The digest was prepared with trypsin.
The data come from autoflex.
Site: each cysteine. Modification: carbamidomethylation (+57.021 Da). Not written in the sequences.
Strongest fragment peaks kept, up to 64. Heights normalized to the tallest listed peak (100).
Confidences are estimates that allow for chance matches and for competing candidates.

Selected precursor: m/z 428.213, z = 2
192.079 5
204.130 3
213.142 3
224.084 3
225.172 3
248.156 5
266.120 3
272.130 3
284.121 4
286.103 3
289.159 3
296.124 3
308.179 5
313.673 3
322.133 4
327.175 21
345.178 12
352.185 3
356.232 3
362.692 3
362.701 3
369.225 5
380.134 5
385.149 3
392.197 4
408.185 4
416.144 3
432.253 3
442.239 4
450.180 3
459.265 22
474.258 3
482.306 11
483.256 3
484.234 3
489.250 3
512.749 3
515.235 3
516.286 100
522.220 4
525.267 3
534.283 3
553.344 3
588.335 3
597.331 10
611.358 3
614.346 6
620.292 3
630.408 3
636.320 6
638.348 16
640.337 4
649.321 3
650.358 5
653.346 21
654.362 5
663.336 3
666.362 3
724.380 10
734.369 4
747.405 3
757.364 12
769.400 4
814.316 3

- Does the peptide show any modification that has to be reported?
  No, none to report.

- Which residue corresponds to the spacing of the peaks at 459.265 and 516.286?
  Gap 57.021: glycine (G), residue mass 57.021.

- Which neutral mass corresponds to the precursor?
  It comes to 854.411 Da, via (m/z − 1.00728) × 2.

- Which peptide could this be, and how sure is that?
  MAHGLGNR (prob. 0.99)

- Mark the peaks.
  y2-NH3 272.13
y2 289.16
b3-H2O 322.13
y6^2 327.18
y7^2 362.69
y4-NH3 442.24
y4 459.27
y5 516.29
y6-NH3 636.32
y6 653.35
y7 724.38

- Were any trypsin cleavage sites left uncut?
  No missed sites.

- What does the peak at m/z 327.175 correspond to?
  m/z 327.175 corresponds to y6^2, i.e. the last 6 residues (HGLGNR), charge 2+.

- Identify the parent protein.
  Delta-aminolevulinic acid dehydratase (ALAD, P13716), residues 183 to 190.

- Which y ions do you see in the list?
  y2, y4, y5, y6 and y7.